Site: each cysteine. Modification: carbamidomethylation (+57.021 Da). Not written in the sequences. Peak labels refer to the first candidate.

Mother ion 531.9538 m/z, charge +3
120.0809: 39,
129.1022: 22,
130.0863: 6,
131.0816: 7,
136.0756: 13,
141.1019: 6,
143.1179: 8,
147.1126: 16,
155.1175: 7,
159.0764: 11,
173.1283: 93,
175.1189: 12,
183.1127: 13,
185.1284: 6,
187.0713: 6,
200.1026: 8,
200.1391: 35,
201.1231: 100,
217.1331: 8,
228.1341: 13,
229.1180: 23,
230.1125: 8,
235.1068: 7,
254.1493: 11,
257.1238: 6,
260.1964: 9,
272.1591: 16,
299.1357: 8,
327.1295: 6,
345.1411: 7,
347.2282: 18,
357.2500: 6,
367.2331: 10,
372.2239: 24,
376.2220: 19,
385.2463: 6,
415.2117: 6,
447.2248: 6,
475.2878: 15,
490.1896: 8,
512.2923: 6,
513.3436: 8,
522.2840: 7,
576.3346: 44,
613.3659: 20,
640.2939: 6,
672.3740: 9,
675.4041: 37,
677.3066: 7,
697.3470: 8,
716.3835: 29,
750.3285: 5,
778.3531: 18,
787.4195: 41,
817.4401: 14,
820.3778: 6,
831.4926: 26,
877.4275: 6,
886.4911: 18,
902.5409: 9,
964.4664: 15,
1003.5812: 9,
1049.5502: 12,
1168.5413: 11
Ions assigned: 147.1126 is y1 +K, 376.2220 is y3 +TQ, 475.2878 is y4 +V, 576.3346 is y5 +T, 675.4041 is y6 +V, 831.4926 is y8 +GV, 1003.5812 is y10 +TA, 229.1180 is b2 +DI, 820.3778 is b8, 129.1022 is y1-18, 130.0863 is y1-17, 201.1231 is a2, 230.1125 is TAG internal, 120.0809 is imm. F
Proposed sequence: DIFSQTAGVVTVTQK, 99%
Elemental formula: C70H116N18O24; Calculated monoisotopic mass: 1592.8410 Da; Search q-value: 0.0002
Likely also present: NLAQGFSVTFDHMK (3+), giving 228.1341 is b2, 415.2117 is y3, 677.3066 is y5, 778.3531 is y6, 877.4275 is y7, 1168.5413 is y10

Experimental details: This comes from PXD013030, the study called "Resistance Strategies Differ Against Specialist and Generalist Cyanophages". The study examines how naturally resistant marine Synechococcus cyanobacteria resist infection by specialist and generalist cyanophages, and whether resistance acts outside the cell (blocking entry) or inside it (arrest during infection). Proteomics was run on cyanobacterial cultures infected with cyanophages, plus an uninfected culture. Recorded for this sample: organism: Synechococcus; treatment: uninfected. Protease: trypsin. Note that the data were acquired on Q Exactive with HCD fragmentation.